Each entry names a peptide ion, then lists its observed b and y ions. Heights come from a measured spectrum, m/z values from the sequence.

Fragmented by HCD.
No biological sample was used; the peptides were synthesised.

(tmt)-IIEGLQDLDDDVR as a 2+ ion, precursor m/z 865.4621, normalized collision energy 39
274.187 1000 y(2) | 343.254 350 b(1) | 175.119 220 y(1) | 456.338 150 b(2)
389.214 140 y(3) | 504.241 130 y(4) | 585.381 130 b(3) | 732.352 130 y(6)
642.402 120 b(4) | 998.572 90 b(7) | 755.486 70 b(5) | 1145.543 50 y(10)
1387.670 50 y(12) | 1456.737 40 b(11) | 883.545 30 b(6) | 1274.586 30 y(11)
619.268 20 y(5) | 847.379 20 y(7) | 1226.683 20 b(9) | 1341.710 20 b(10)
975.438 10 y(8) | 1111.656 10 b(8) | 1555.805 10 b(12)

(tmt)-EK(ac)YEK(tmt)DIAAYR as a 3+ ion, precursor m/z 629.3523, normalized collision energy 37
647.358 1000 b(6)++ | 593.341 600 y(5) | 175.119 540 y(1) | 739.419 350 b(8)++
774.937 250 b(9)++ | 703.900 240 b(7)++ | 359.213 180 b(1) | 529.318 180 b(2)
856.469 140 b(10)++ | 764.422 130 y(10)++ | 533.316 120 y(7)++ | 480.257 90 y(4)
589.845 80 b(5)++ | 679.369 80 y(9)++ | 692.382 80 b(3) | 821.424 70 b(4)
409.219 60 y(3) | 708.367 60 y(6) | 338.182 50 y(2) | 597.838 40 y(8)++
265.163 20 b(2)++ | 1194.668 10 y(8)

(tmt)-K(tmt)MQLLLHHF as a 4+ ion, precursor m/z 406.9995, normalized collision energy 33
423.767 1000 b(3)++ | 359.738 360 b(2)++ | 480.309 350 b(4)++ | 303.145 340 y(2)
294.218 110 b(1)++ | 440.204 110 y(3) | 536.851 90 b(5)++ | 553.288 80 y(4)
593.393 30 b(6)++ | 666.372 30 y(5) | 166.086 20 y(1) | 277.148 20 y(4)++
220.606 10 y(3)++

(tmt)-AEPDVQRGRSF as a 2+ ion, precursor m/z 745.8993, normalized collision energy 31
642.330 1000 b(4) | 849.469 1000 y(7) | 430.250 714 b(2) | 1061.549 571 y(9)
531.278 428 y(9)++ | 619.844 286 b(9)++ | 466.241 143 y(4) | 663.360 143 b(10)++

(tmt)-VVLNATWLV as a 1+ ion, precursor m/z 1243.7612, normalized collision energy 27
1126.682 1000 b(8) | 827.519 970 b(6) | 1013.598 770 b(7) | 726.471 680 b(5)
655.434 440 b(4) | 541.391 390 b(3) | 428.307 300 b(2) | 329.239 150 b(1)
417.250 20 y(3)

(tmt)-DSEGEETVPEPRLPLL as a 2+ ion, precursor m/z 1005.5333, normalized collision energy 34
708.477 1000 y(6) | 1076.495 340 b(8) | 977.426 320 b(7) | 934.572 300 y(8)
345.197 290 b(1) | 778.375 210 b(12)++ | 1302.590 210 b(10) | 561.272 190 b(3)
876.378 190 b(6) | 747.336 170 b(5) | 342.239 120 y(3) | 1134.688 100 y(10)
432.229 80 b(2) | 939.986 80 b(15)++ | 1665.869 80 y(15) | 834.918 70 b(13)++
1263.731 70 y(11) | 1449.795 70 y(13) | 618.293 60 b(4) | 1033.641 60 y(9)
455.323 30 y(4) | 245.186 20 y(2) | 883.444 20 b(14)++ | 1392.773 20 y(12)
1578.837 20 y(14) | 837.519 10 y(7) | 1173.547 10 b(9)

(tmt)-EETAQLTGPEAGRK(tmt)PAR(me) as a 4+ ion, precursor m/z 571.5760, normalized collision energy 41
660.340 1000 b(4) | 691.907 960 y(11)++ | 589.303 880 b(3) | 788.399 800 b(5)
641.383 760 y(10)++ | 488.255 460 b(2) | 612.872 390 y(9)++ | 748.449 390 y(12)++
189.135 310 y(1) | 461.607 250 y(11)+++ | 499.825 240 y(7)++ | 359.213 190 b(1)
427.924 190 y(10)+++ | 408.917 150 y(9)+++ | 333.552 120 y(7)+++ | 357.224 120 y(3)
812.478 100 y(13)++ | 499.302 80 y(12)+++ | 901.483 70 b(6) | 564.346 60 y(8)++
847.997 50 y(14)++ | 464.306 40 y(6)++ | 357.745 30 y(4)++ | 714.482 30 y(4)
541.988 20 y(13)+++ | 963.042 20 y(16)++

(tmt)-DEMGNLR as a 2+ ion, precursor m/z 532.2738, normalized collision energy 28
175.119 1000 y(1) | 345.197 510 b(1) | 474.240 440 b(2) | 776.345 390 b(5)
590.308 280 y(5) | 889.429 240 b(6) | 719.350 230 y(6) | 605.280 160 b(3)
288.203 120 y(2) | 662.302 120 b(4) | 459.267 70 y(4) | 402.246 20 y(3)